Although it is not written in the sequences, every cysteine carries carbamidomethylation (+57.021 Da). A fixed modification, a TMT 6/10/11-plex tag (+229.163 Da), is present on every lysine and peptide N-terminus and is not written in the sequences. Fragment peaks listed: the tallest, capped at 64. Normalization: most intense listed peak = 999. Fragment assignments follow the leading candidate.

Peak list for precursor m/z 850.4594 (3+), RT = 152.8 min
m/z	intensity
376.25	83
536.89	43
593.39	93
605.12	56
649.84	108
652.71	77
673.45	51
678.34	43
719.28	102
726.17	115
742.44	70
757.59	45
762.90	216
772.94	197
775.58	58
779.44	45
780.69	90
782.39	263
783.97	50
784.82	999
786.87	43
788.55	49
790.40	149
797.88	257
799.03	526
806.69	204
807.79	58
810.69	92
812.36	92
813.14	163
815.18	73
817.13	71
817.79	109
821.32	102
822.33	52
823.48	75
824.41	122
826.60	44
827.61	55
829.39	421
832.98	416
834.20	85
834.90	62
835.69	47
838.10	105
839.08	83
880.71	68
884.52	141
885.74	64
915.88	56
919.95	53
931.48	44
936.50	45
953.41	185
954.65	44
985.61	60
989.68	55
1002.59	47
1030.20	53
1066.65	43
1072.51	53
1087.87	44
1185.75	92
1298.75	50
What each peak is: 376.25 y1; 719.28 y4; 790.40 y5; 953.41 y6; 829.39 b6; 1072.51 b8; 593.39 b9++; 1298.75 b10; 649.84 b10++; 678.34 b11++; 742.44 b12++; 799.03 b13++; 1030.20 b17++; 936.50 y6-NH3; 812.36 b6-NH3
Peptide call: GLWGGEGWILGQIYANNDK
Probability correct: 0.99
Not ruled out: none
Mods: only the fixed ones
Formula: C112[13C]8H179N27[15N]2O32
Calculated mass: 2548.3480 Da
Intensity explained: 27%
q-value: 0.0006
From protein: Large ribosomal subunit protein bL28m (MRPL28, Q13084)
Residues: 78-96
Protein's organism: Homo sapiens
Order not shown by the fragments: G1-E6, G7-W8

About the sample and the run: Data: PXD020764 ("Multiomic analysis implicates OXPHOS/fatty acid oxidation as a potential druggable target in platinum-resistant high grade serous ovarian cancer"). Taxonomy: Homo sapiens. The peptides come from proteins digested with trypsin. Fragmentation: CID; instrument: Orbitrap Fusion. Expect fragment mass errors of up to 0.5 m/z.